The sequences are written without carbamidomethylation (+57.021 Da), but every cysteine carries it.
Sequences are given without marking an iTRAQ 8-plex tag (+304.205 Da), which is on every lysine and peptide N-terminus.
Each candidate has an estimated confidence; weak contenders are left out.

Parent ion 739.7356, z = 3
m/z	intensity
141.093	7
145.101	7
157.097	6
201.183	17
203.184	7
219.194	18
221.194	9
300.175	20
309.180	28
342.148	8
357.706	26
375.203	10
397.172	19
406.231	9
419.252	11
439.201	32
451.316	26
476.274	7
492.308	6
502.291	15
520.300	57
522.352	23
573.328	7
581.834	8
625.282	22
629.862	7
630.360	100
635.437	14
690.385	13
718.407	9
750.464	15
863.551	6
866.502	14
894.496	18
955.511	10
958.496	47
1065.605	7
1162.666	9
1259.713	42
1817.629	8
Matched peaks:
451.316 y(1)
522.352 y(2)
635.437 y(3)
750.464 y(4)
863.551 y(5)
1065.605 y(7)
1162.666 y(8)
581.834 y(8)²⁺
1259.713 y(9)
630.360 y(9)²⁺
419.252 b(1)
520.300 b(2)
958.496 b(6)
573.328 y(8)-NH3²⁺
502.291 b(2)-H2O
894.496 b(6)-CH4SO
492.308 a(2)
718.407 p-CH4SO³⁺
342.148 internal PPM(ox)
397.172 internal PPSD
439.201 internal PPPM(ox)
625.282 internal PPSDLD
Top hit: NTPPPM(ox)PPSDLDLAK
Chance of being right: 0.90
Other possibilities: NTPPP(ox)MPPSDLDLAK 0.05
The site of the modification is ambiguous.
Modified residues: oxidation on M6
Chemical formula: C84[13C]14H161N23[15N]2O30S
Monoisotopic mass: 2216.1972 Da
Error: -5.5 ppm
Matched intensity: 70%

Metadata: The sample material stems from Phaeodactylum tricornutum. Sample details: material: cells; fraction: fraction 2. MS instrument: LTQ Orbitrap Velos.